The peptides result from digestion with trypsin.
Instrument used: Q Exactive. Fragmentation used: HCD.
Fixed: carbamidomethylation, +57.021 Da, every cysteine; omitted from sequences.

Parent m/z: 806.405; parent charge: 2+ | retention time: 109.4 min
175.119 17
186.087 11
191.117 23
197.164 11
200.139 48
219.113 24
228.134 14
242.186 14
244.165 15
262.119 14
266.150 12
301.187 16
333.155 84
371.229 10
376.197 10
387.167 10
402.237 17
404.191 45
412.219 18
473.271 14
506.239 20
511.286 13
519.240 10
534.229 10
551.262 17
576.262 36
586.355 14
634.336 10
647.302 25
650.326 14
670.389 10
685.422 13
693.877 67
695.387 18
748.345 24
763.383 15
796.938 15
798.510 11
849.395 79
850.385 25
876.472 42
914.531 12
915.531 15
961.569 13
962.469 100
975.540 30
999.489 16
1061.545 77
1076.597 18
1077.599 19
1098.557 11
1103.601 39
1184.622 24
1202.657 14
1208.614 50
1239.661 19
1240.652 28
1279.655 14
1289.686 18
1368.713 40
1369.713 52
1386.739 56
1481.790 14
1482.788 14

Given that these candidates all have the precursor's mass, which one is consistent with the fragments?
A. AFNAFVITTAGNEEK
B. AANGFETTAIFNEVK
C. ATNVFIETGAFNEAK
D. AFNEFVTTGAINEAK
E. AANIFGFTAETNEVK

A. b and y ions matched: 14 for A, 0 for B, 0 for C, 3 for D and 0 for E.

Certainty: firm
Peak annotations: 191.117 = a2+, 219.113 = b2+, 333.155 = b3+, 376.197 = a4+, 387.167 = b4-NH3+, 404.191 = b4+, 519.240 = y4+, 534.229 = b5-NH3+, 551.262 = b5+, 576.262 = y5+, 647.302 = y6+, 650.326 = b6+, 748.345 = y7+, 849.395 = y8+, 962.469 = y9+, 1061.545 = y10+, 1208.614 = y11+, 1279.655 = y12+
Likely co-fragmented peptide: KIEYDYLVIATGPK [z=2] - 242.186 = b2+, 244.165 = y2+, 301.187 = y3+, 371.229 = b3+, 402.237 = y4+, 473.271 = y5+, 586.355 = y6+, 685.422 = y7+, 798.510 = y8+, 961.569 = y9+, 1076.597 = y10+, 1239.661 = y11+, 1481.790 = y13+